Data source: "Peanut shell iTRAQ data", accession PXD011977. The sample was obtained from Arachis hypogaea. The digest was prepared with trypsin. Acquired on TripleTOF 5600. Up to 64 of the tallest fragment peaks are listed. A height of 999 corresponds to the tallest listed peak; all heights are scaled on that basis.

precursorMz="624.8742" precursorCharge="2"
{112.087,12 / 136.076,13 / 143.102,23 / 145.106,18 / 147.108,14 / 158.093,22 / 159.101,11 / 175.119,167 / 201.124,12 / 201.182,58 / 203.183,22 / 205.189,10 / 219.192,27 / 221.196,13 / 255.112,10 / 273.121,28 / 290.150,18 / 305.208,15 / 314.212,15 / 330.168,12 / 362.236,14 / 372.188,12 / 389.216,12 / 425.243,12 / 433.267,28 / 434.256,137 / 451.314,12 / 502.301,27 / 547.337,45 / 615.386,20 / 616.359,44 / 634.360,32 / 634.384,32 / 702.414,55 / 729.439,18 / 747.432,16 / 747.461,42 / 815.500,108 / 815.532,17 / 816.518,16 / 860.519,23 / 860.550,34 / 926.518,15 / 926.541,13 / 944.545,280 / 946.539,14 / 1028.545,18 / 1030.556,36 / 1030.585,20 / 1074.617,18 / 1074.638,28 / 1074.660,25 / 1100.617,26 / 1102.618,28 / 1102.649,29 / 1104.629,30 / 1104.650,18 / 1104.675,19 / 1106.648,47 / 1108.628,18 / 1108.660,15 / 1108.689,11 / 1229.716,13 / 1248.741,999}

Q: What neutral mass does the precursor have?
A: Mass (neutral) 1247.734 Da, computed as (m/z − 1.00728) × 2.

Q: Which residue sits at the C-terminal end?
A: Arginine, i.e. R.

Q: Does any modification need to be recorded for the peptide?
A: Yes, the peptide has an iTRAQ 8-plex tag on the N-terminus.

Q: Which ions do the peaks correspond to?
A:
- 175.12: y1 +R
- 290.15: y2 +D
- 389.22: y3 +V
- 502.30: y4 +L
- 615.39: y5 +I
- 702.41: y6 +S
- 815.50: y7 +L
- 434.26: b1 +[iTRAQ8plex]-E
- 547.34: b2 +L
- 634.36: b3 +S
- 747.46: b4 +I
- 860.55: b5 +L
- 1074.64: b7 +VD
- 158.09: y1-NH3
- 273.12: y2-NH3
- 372.19: y3-NH3
- 729.44: b4-H2O
- 616.36: prec-NH3 2+
- 112.09: imm. R-NH3

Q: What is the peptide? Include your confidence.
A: [iTRAQ8plex]-ELSILVDR
Estimated probability: 0.99
Not ruled out: none

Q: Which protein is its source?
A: Alpha-mannosidase (Ahy_B08g089041, A0A444XWI3), residues 830 to 837 (other genes whose proteins hold it: 1).